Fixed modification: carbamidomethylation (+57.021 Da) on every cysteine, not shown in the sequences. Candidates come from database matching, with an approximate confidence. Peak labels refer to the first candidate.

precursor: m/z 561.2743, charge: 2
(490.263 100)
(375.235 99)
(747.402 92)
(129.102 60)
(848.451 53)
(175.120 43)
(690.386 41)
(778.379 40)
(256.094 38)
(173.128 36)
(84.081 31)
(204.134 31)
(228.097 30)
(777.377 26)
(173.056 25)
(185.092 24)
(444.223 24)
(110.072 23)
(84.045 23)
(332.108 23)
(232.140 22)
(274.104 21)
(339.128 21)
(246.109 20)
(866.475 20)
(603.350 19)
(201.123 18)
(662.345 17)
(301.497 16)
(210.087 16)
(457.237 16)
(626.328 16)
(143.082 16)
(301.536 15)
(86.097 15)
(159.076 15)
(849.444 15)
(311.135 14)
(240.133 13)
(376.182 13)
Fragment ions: y1 175.120; y3 375.235; y4 490.263; y5 603.350; y6 690.386; y7 747.402; y8 848.451; b2 173.056; b3 274.104; b3-H2O 256.094; a3 246.109; internal-GT 159.076; internal-SI-CO 173.128; internal-SI 201.123; imm. L/I 86.097
Proposed sequence: DGTTGSIN(deam)TVR 0.99
Modifications: deamidation on N8 | Elemental formula: C44H76N14O20 | Calculated mass: 1120.5360 Da | Explained intensity: 53% | Bonds covered: 8 of 10 | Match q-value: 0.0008

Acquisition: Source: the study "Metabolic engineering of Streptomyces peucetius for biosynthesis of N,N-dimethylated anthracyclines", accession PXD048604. The sample was obtained from Streptomyces peucetius subsp. caesius. Protease: trypsin. Measured on Q Exactive HF (HCD).